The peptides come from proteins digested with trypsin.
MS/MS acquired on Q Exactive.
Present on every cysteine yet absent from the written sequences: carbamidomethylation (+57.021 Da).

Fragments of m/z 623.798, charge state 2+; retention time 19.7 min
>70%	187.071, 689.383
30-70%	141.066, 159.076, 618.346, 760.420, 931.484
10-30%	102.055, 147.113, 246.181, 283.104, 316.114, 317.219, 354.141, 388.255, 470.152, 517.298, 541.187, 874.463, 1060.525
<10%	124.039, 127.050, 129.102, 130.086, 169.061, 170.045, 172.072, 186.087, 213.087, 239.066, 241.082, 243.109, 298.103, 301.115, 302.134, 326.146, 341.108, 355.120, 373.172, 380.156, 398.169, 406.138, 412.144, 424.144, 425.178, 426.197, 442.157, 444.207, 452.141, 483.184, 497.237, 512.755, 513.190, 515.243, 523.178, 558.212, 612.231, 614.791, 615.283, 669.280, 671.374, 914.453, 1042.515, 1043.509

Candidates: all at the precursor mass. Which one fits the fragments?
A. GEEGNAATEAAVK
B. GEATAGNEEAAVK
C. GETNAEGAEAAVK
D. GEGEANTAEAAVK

Candidate A: GEEGNAATEAAVK.

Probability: 99%
Fragment assignments: [(147.113, "y1"), (246.181, "y2"), (317.219, "y3"), (388.255, "y4"), (517.298, "y5"), (618.346, "y6"), (689.383, "y7"), (760.420, "y8"), (874.463, "y9"), (931.484, "y10"), (1060.525, "y11"), (187.071, "b2"), (316.114, "b3"), (558.212, "b6"), (129.102, "y1-H2O"), (130.086, "y1-NH3"), (671.374, "y7-H2O"), (914.453, "y10-NH3"), (1042.515, "y11-H2O"), (1043.509, "y11-NH3"), (169.061, "b2-H2O"), (298.103, "b3-H2O"), (470.152, "b5-NH3"), (541.187, "b6-NH3"), (612.231, "b7-NH3"), (159.076, "a2"), (614.791, "prec-H2O++"), (615.283, "prec-NH3++"), (172.072, "int. GN"), (186.087, "int. NA"), (243.109, "int. GNA"), (283.104, "int. EGN-H2O"), (301.115, "int. EGN"), (302.134, "int. ATE"), (373.172, "int. AATE"), (102.055, "imm(E)")]